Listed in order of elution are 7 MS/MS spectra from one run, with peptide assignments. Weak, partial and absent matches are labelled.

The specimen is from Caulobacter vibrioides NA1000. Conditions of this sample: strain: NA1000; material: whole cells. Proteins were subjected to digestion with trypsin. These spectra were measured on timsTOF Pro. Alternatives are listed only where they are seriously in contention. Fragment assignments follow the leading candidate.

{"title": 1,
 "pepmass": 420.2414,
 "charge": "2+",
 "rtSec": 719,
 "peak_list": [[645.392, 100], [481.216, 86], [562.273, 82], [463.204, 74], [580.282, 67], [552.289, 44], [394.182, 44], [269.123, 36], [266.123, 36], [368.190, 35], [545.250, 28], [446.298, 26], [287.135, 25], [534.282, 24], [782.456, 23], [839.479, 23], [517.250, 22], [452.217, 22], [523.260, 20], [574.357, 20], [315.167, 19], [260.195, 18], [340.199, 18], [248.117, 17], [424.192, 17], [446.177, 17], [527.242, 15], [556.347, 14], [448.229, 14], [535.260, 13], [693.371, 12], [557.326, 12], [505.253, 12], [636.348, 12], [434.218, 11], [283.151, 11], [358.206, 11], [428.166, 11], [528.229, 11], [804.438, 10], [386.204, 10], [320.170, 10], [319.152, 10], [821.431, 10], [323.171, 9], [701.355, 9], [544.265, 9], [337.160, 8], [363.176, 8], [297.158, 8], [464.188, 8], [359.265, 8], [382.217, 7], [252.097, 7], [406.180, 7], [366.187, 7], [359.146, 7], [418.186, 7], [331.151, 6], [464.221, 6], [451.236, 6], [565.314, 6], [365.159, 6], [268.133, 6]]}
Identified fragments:
ion	m/z
y2	260.195
y3	359.265
y4	446.298
y5	574.357
y6	645.392
y7	782.456
b3	266.123
b4	394.182
b5	481.216
b6	580.282
b7	693.371
y5-H2O	556.347
y5-NH3	557.326
b3-H2O	248.117
b5-H2O	463.204
b5-NH3	464.188
b6-H2O	562.273
a4	366.187
a6	552.289
precursor	839.479
int AQS-H2O	269.123
int AQS	287.135
int QSV-H2O	297.158
int QSV	315.167
int HAQ	337.160
int AQSV	386.204
int HAQS	424.192
Peptide candidates:
#1 GHAQSVIK (0.99)

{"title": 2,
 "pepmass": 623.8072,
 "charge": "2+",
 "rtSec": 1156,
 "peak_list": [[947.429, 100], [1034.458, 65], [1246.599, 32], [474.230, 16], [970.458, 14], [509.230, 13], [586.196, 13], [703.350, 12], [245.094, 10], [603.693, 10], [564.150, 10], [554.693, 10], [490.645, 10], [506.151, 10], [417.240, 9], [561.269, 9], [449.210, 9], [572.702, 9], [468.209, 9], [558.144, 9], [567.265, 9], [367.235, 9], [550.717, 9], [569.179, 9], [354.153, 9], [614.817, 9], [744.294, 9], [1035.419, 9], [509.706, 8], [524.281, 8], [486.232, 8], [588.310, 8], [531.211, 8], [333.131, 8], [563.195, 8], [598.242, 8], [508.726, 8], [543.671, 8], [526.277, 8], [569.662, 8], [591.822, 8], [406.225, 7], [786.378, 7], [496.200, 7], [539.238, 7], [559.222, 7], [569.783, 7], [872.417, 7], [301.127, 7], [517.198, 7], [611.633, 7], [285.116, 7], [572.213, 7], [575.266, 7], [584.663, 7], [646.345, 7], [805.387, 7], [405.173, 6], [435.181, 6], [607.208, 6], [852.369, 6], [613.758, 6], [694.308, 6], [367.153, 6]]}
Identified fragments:
ion	m/z
y6	588.310
y7	703.350
y9	947.429
y10	1034.458
y8-CH4SO	786.378
y10-CH4SO	970.458
y10-H2O++	508.726
b5-H2O	526.277
Peptide candidates:
#1 VISPM(ox)DGTPASR (0.90)

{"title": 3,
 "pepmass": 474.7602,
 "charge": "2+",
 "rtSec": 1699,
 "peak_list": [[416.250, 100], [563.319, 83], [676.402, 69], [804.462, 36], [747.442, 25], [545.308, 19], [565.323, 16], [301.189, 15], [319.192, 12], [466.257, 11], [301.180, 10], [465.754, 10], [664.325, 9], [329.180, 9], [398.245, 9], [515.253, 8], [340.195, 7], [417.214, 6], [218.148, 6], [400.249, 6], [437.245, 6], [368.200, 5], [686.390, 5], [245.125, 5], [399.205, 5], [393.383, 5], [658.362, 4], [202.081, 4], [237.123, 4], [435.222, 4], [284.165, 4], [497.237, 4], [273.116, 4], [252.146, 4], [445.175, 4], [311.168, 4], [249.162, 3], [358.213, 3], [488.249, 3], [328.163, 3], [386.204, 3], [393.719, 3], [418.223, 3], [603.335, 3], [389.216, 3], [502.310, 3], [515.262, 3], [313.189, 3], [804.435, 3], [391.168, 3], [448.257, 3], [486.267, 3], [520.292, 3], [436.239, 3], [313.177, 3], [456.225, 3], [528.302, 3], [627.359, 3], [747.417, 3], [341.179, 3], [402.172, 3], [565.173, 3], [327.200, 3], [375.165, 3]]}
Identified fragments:
ion	m/z
y2	218.148
y3	319.192
y4	416.250
y5	563.319
y6	676.402
y7	747.442
y8	804.462
b3	202.081
b4	273.116
b5	386.204
y3-H2O	301.189
y4-H2O	398.245
y5-H2O	545.308
y9-H2O++	437.245
b5-H2O	368.200
b6-H2O	515.262
a4	245.125
precursor-H2O++	465.754
precursor-NH3++	466.257
int SGAL	329.180
int LFP	358.213
int GALF	389.216
int FPTA	417.214
Peptide candidates:
#1 GSGALFPTAK (0.99)

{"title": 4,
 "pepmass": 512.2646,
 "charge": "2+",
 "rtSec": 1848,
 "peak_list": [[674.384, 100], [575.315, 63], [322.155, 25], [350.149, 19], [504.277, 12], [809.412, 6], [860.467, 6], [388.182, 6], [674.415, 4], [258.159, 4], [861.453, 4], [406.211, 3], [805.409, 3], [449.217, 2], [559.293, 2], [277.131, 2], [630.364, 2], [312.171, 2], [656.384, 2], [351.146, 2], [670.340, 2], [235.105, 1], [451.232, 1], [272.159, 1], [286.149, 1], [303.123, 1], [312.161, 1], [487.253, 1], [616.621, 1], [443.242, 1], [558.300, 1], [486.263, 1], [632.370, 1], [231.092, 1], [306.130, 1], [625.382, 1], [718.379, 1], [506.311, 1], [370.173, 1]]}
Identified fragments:
ion	m/z
y4	504.277
y5	575.315
y6	674.384
y7	860.467
b2	350.149
b3	449.217
y2-H2O	286.149
y3-NH3	388.182
y4-H2O	486.263
y4-NH3	487.253
a2	322.155
int AVT	272.159
Peptide candidates:
#1 YWVAVTER (0.99)

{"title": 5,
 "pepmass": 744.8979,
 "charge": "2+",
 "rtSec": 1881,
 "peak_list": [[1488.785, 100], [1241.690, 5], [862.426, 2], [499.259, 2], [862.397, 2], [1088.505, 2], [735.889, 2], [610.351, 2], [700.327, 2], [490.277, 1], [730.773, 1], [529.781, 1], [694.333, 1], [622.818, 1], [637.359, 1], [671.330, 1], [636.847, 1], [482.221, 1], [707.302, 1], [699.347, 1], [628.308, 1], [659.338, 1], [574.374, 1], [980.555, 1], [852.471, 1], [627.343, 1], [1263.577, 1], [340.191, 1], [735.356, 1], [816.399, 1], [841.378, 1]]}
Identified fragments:
ion	m/z
b4	499.259
b5	628.308
b6	699.347
b7	862.397
b9	1088.505
y5-NH3	610.351
y10-NH3++	622.818
precursor-H2O++	735.889
precursor	1488.785
Peptide candidates:
#1 LNRDEAYPELLR (0.90)

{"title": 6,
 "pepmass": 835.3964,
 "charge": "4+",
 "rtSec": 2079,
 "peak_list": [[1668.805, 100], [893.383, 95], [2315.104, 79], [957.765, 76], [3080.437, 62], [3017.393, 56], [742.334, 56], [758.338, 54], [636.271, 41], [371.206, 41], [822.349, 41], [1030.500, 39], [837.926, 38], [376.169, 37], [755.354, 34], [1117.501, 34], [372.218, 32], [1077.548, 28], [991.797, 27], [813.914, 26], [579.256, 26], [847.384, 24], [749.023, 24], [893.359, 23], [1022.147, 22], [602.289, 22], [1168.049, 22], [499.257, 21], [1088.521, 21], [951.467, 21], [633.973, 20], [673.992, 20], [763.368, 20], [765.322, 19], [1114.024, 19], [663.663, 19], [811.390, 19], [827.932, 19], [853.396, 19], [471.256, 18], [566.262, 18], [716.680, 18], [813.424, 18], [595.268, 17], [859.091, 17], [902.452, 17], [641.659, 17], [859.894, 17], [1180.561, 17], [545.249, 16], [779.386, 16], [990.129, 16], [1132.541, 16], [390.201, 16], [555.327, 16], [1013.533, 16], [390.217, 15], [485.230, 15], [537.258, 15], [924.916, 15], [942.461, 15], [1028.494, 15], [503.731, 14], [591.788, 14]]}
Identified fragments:
ion	m/z
y5	579.256
y6	636.271
y7	765.322
y8	822.349
y9	893.383
y10++	503.731
y31+++	990.129
b3	371.206
y10-CH4SO	942.461
b24-H2O	2315.104
b32-H2O	3017.393
Peptide candidates:
#1 WALVTSDGFHGAHAATGHSISASAIAGEGAGM(ox)ER (0.60)

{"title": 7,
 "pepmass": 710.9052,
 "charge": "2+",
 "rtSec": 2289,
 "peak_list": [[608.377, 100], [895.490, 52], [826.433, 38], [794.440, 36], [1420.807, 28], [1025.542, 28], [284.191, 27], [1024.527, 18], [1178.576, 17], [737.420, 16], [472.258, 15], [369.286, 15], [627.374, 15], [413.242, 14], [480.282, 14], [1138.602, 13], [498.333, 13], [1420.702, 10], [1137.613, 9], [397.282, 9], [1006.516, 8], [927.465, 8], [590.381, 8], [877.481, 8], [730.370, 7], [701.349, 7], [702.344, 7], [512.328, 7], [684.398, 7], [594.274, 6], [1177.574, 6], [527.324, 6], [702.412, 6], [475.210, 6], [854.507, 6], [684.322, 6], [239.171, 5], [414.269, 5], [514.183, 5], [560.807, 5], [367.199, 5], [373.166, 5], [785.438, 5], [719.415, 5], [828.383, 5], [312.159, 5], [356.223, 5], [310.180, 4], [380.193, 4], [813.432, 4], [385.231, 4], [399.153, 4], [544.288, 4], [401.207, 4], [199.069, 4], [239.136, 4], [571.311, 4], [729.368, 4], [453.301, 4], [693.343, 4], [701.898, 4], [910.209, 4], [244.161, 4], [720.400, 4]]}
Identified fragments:
ion	m/z
y4	414.269
y6	608.377
y7	737.420
y8	794.440
y9	895.490
y10	1024.527
y11	1137.613
b4	397.282
b6	627.374
b7	684.398
b8	813.432
y7-H2O	719.415
y7-NH3	720.400
y9-H2O	877.481
y10-H2O	1006.516
a4	369.286
a8	785.438
precursor-H2O++	701.898
precursor	1420.807
int LETG	401.207
int GLLE	413.242
Peptide candidates:
#1 IGLLETGEPPGPLK (0.99)
Likely also present: LESYTPAWPMPK, charge 2, m/z 710.35; its peaks: y4 472.258, b5 594.274, y7 826.433, y10 1177.574